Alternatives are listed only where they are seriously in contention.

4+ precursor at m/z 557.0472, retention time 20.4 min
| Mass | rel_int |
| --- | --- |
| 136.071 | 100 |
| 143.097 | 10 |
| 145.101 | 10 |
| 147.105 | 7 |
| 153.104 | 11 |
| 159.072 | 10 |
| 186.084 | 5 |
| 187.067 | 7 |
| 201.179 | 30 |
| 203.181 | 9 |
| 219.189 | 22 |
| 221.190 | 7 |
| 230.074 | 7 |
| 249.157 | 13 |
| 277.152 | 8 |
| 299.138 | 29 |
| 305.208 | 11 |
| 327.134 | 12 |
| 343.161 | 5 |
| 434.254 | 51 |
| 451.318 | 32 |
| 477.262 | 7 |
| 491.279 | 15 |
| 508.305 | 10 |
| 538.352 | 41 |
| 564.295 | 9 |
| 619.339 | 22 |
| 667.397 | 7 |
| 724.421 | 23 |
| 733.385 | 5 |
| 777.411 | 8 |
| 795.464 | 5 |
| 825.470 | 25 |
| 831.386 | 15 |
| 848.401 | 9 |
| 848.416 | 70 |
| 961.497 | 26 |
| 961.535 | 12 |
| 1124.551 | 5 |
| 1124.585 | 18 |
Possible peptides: {"(itraq8)-EGQNDIYYITGESK(itraq8)": "99%"}
Mods: an iTRAQ 8-plex tag on the N-terminus and an iTRAQ 8-plex tag on K14
Molecular formula: C84[13C]14H153N23[15N]2O33
Calculated mass: 2224.1473 Da
Intensity explained: 39%
Bond coverage: 12 of 13
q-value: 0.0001
Stretches of unproven order: Y8-I9
Assigned peaks: internal NDI (343.16), b1 (434.25), y1 (451.32), b2 (491.28), y2 (538.35), b3 (619.34), y3 (667.40), y4 (724.42), b4 (733.39), y5 (825.47), b5-NH3 (831.39), b5 (848.40), b6 (961.50), b7 (1124.55)

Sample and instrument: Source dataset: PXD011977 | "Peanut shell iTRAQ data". Organism of origin: Arachis hypogaea. The protease here was trypsin. Recorded on TripleTOF 5600.